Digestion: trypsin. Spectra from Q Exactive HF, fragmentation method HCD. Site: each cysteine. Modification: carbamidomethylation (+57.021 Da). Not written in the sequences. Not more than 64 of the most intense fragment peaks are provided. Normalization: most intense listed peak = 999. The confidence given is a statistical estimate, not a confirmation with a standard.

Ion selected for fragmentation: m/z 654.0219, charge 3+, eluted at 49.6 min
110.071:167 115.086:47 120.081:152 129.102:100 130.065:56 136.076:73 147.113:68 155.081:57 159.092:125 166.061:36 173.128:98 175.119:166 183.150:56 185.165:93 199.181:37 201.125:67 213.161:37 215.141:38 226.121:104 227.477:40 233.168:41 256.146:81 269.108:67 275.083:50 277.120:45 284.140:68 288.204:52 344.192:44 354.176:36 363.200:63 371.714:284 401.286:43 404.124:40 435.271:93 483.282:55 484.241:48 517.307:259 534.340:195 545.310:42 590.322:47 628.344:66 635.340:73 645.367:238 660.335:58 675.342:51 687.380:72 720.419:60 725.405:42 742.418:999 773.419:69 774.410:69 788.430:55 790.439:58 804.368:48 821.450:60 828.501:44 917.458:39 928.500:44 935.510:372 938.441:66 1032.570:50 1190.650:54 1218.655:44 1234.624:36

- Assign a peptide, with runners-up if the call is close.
  ALLHVWTGGPWPQGATLR
Probability: 0.99

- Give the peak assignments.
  {"y1": 175.119, "y2": 288.204, "y5": 517.307, "y6": 645.367, "y7": 742.418, "y7++": 371.714, "y8": 928.500, "b4": 435.271, "b5": 534.340, "b6": 720.419, "b9": 935.510, "b10": 1032.570, "y6-NH3": 628.344, "y7-NH3++": 363.200, "internal-GP": 155.081, "internal-TL": 215.141, "internal-PQ": 226.121, "internal-PW-CO": 256.146, "internal-PW": 284.140, "internal-PQGA": 354.176, "imm H": 110.071, "imm W": 159.092}

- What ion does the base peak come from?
  The signal at m/z 742.418 corresponds to y7, namely the last 7 residues (PQGATLR), charge 1+.

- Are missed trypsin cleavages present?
  None.

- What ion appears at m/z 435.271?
  The peak at m/z 435.271 is the ion b4, which here means the first 4 residues (ALLH), charge 1+.

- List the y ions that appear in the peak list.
  y1, y2, y5, y6, y7 and y8.